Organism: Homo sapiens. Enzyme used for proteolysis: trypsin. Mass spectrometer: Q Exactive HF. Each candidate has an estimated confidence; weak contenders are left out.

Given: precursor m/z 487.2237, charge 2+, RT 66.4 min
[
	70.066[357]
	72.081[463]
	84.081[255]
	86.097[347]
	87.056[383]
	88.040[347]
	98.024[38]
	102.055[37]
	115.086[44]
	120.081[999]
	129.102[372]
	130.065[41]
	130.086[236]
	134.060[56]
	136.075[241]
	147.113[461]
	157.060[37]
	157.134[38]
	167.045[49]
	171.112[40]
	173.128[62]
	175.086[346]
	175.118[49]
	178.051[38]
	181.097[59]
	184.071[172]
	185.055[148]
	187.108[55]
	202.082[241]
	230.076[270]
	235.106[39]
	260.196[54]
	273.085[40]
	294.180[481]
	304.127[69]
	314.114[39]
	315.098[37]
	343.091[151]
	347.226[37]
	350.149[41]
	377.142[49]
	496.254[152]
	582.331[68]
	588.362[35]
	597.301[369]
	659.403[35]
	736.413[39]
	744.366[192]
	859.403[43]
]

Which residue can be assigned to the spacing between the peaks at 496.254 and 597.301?
The residue mass of threonine (T) is 101.048, which matches the gap of 101.047.

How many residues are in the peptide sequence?
Peptide length = 7 residues.

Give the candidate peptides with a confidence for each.
  NDFTW(ox)FK - 0.90

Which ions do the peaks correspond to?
[(84.081, "immonium K-NH3"), (87.056, "a1"), (88.040, "immonium D"), (120.081, "immonium F"), (129.102, "y1-H2O"), (130.086, "y1-NH3"), (147.113, "y1"), (202.082, "a2"), (230.076, "b2"), (294.180, "y2"), (304.127, "int. TW(ox)"), (350.149, "int. W(ox)F"), (377.142, "b3"), (496.254, "y3"), (597.301, "y4"), (744.366, "y5"), (859.403, "y6")]

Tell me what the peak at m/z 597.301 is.
m/z 597.301: y4, the last 4 residues (TWFK), charge 1+.

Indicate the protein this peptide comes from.
Complement factor H (CFH, P08603), residues 521 to 527.

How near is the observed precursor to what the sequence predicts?
With a calculated m/z of 487.2243, the error comes to -1.3 ppm.